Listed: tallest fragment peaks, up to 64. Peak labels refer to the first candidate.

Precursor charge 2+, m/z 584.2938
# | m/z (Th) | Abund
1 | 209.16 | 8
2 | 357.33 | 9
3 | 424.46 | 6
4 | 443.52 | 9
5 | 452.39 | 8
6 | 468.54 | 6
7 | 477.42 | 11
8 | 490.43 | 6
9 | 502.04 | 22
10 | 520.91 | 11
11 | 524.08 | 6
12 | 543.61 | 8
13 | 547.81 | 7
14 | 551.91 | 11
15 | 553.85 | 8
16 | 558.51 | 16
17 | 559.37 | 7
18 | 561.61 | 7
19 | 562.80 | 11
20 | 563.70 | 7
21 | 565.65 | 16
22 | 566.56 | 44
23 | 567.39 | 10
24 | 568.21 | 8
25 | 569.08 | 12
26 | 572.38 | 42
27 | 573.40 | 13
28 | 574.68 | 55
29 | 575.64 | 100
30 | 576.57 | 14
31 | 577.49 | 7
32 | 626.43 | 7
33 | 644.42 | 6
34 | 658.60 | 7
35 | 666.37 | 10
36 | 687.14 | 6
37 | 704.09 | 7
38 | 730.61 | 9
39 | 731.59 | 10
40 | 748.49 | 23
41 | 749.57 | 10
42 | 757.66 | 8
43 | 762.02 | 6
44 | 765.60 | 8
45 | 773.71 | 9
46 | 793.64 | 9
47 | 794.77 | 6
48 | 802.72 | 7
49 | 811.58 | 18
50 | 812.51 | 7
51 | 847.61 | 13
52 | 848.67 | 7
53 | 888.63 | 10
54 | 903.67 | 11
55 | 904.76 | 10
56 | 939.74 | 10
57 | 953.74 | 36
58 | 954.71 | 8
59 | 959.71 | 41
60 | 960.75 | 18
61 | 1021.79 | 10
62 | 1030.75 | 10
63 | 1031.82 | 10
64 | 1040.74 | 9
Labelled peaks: precursor-H2O^2 at 575.64 | y8 at 959.71 | b7 at 811.58 | y8 iso1 at 960.75 | y9 at 1030.75 | b9 at 1021.79 | y7 at 888.63 | y6 at 773.71 | y3 at 357.33 | b7-H2O at 793.64 | y4 at 543.61 | b2 at 209.16 | b7 iso1 at 812.51 | y5-H2O at 626.43 | y5 at 644.42
Top hit: HAADETWPLK, probability 0.99
Modifications: none
Calculated monoisotopic mass: 1166.5720 Da
Explained intensity: 31%
Cleavages seen: 8 of 9
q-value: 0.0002
Neutral mass: 1166.573 Da
Order not fixed by the main ion series: P8-L9

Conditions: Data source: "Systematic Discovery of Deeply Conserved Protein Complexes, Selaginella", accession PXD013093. The origin of the sample is Selaginella moellendorffii. Co-fractionation mass spectrometry of a native protein extract from the spike moss Selaginella moellendorffii to discover conserved protein complexes. One extract from green tissue was separated by size exclusion chromatography and by a triple-column ion exchange series, and each fraction was analysed by LC-MS/MS. Sample details: run type: fraction series; material: green tissue; extract: native protein extract, size exclusion chromatography; fraction: SEC fraction 20. The proteins underwent trypsin digestion. Instrument: Orbitrap Fusion Lumos. Fragment m/z values are accurate only to about 0.5.